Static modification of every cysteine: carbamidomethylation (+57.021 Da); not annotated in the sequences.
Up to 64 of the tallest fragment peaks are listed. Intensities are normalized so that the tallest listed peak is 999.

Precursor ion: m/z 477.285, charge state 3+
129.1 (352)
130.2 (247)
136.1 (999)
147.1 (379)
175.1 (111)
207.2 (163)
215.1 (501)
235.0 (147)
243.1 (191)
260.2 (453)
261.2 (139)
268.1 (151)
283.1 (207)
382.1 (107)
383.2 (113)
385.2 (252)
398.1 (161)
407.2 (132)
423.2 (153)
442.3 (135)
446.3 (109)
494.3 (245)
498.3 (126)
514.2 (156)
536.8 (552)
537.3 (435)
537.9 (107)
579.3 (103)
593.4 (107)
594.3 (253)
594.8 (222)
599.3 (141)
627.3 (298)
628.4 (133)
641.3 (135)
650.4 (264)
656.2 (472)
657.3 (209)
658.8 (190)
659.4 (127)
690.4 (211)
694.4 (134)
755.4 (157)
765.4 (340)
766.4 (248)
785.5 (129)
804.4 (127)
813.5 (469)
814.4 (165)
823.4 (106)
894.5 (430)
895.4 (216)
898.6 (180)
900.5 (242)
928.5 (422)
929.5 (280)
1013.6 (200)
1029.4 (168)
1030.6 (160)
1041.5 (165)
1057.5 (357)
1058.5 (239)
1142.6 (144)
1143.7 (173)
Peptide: LEDLRIPVAYLK (confidence 0.99)
Modified residues: none
Molecular formula: C67H112N16O18
Calculated mass: 1428.8341 Da
Share of listed intensity explained: 35%
Precursor neutral mass: 1428.833 Da
Residues whose order the peaks leave open: L4-R5
Ion assignments: {"147.1": "y1", "260.2": "y2", "423.2": "y3", "494.3": "y4", "593.4": "y5", "690.4": "y6", "536.8": "y9++", "594.3": "y10++", "658.8": "y11++", "243.1": "b2", "627.3": "b5", "129.1": "y1-H2O", "215.1": "a2", "599.3": "a5", "136.1": "imm Y", "628.4": "b5 iso1"}

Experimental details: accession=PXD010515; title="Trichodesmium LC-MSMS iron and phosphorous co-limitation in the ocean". Sample species: Trichodesmium erythraeum IMS101. Sample conditions: strain: IMS101. Proteins were proteolysed with trypsin. Tandem mass spectra were obtained on Orbitrap Fusion. The fragment scans are low resolution (about ±0.5 m/z).